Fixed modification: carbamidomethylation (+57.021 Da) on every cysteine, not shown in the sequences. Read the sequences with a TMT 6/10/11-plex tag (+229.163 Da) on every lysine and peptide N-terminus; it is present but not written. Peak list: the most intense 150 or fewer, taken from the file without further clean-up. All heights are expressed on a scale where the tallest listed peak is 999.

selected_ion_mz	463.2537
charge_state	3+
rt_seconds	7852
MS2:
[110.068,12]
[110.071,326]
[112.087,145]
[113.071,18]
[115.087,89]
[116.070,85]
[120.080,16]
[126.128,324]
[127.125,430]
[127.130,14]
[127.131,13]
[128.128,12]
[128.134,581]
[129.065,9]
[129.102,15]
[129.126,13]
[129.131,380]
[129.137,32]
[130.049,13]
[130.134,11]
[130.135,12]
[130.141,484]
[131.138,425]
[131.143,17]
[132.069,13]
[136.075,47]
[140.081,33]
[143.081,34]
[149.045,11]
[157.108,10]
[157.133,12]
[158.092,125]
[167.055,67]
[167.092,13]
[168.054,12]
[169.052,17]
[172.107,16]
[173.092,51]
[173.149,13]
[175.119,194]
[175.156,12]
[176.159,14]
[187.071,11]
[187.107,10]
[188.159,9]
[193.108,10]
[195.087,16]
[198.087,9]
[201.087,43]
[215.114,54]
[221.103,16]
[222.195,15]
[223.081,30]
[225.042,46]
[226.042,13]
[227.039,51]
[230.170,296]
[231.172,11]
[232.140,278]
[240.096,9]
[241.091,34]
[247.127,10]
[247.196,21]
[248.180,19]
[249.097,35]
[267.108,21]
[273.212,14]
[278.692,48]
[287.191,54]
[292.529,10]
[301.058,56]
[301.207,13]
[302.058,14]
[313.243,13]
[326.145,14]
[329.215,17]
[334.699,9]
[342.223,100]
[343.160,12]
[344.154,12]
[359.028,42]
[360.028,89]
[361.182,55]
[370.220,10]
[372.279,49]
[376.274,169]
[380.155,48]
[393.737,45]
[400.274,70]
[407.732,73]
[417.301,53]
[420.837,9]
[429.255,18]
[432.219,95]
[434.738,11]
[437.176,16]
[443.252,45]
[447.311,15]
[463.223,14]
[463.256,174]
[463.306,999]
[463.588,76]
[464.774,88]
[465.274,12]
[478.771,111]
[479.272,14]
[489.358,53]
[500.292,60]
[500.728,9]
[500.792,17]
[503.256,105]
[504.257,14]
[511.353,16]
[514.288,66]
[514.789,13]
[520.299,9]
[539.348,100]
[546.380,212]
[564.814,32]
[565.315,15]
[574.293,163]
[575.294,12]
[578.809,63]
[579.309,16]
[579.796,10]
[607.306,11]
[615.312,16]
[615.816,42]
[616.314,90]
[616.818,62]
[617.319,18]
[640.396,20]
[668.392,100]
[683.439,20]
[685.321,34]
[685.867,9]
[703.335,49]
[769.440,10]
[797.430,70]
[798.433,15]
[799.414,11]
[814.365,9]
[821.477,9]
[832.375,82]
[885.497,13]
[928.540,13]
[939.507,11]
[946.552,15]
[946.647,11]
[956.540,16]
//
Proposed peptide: GLREEAAAEGR
Confidence: very high, 99%
Other candidates: none
Theoretical neutral mass: 1386.7418 Da
Explained peaks:
ion	m/z
R-NH3 immonium	112.087
int(AA-CO)	115.087
reporter ion	126.128
reporter ion	127.125
reporter ion	127.130
reporter ion	127.131
reporter ion	128.128
reporter ion	128.134
reporter ion	129.126
reporter ion	129.131
reporter ion	129.137
reporter ion	130.134
reporter ion	130.135
reporter ion	130.141
reporter ion	131.138
reporter ion	131.143
int(AA)	143.081
y1-H2O	157.108
y1-NH3	158.092
int(EA-CO)	173.092
y1	175.119
int(EG)	187.071
int(EA)	201.087
y2-NH3	215.114
cleaved tag	230.170
cleaved tag M+1	231.172
y2	232.140
b3 2+	278.692
b1	287.191
b4-NH3 2+	334.699
int(EAAA)	343.160
y3-NH3	344.154
y3	361.182
a2	372.279
b2	400.274
b5 2+	407.732
y4	432.219
b6-NH3 2+	434.738
b6 2+	443.252
parent 3+	463.256
parent 3+ M+1	463.588
b7 2+	478.771
b7 2+ M+1	479.272
y5	503.256
y5 M+1	504.257
b8 2+	514.288
b8 2+ M+1	514.789
b3-NH3	539.348
y6	574.293
y6 M+1	575.294
b9 2+	578.809
b9 2+ M+1	579.309
b4-NH3	668.392
y7-H2O	685.321
y7	703.335
b5-NH3	797.430
b5-NH3 M+1	798.433
y8-H2O	814.365
y8	832.375
b6	885.497
a7	928.540
b7-NH3	939.507
b7	956.540

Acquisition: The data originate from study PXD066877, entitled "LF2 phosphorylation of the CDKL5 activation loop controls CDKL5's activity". The specimen is from Chlamydomonas reinhardtii. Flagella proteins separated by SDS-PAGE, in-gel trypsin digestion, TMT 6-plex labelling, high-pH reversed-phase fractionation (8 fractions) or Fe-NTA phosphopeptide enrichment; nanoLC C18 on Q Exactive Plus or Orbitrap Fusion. Recorded for this sample: method: TMT 6-plex, Q Exactive Plus. Proteolytic enzyme: trypsin. Spectra were acquired by HCD fragmentation.